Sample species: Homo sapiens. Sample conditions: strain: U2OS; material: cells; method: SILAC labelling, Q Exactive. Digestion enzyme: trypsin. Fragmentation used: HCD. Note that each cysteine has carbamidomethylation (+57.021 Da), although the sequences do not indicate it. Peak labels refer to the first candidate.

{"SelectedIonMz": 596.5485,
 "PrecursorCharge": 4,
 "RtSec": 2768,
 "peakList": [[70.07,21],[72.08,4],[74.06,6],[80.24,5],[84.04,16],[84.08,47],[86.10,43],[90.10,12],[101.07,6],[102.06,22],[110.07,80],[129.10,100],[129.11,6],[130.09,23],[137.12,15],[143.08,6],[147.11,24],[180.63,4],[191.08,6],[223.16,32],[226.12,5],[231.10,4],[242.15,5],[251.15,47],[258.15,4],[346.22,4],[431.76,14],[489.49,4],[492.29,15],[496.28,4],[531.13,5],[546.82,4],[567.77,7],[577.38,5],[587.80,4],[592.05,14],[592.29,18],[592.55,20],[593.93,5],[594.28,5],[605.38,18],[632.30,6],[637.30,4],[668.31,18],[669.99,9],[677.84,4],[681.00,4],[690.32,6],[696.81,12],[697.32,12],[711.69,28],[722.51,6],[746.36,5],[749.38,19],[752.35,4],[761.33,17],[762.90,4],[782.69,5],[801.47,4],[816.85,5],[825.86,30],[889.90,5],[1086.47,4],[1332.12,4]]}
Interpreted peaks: 74.06 is y1²⁺, 84.04 is imm. E-H2O, 84.08 is imm. K-NH3, 86.10 is imm. L/I, 101.07 is imm. Q, 102.06 is imm. E, 110.07 is imm. H, 129.10 is y1-H2O, 129.11 is imm. R, 130.09 is y1-NH3, 147.11 is y1, 223.16 is a2, 231.10 is int(ET), 242.15 is int(LQ), 251.15 is b2, 258.15 is y2-H2O, 346.22 is b3-H2O, 431.76 is b7²⁺, 492.29 is b4, 496.28 is b8²⁺, 567.77 is y9²⁺, 577.38 is a5, 592.05 is parent-H2O⁴⁺, 592.29 is parent-NH3⁴⁺, 592.55 is parent-NH3⁴⁺ isotope, 605.38 is b5, 632.30 is y10²⁺, 696.81 is y11²⁺, 711.69 is y17³⁺, 746.36 is b18³⁺, 749.38 is y18³⁺, 761.33 is y12²⁺, 816.85 is y13-H2O²⁺, 825.86 is y13²⁺, 889.90 is y14²⁺
Possible identities: {"HLLQLKEEEEETNRQETEK": 0.99}
PTMs: none | Molecular formula: C99H163N29O39 | Monoisotopic mass: 2382.1663 Da | Mass error: -0.6 ppm | Share of listed intensity explained: 79%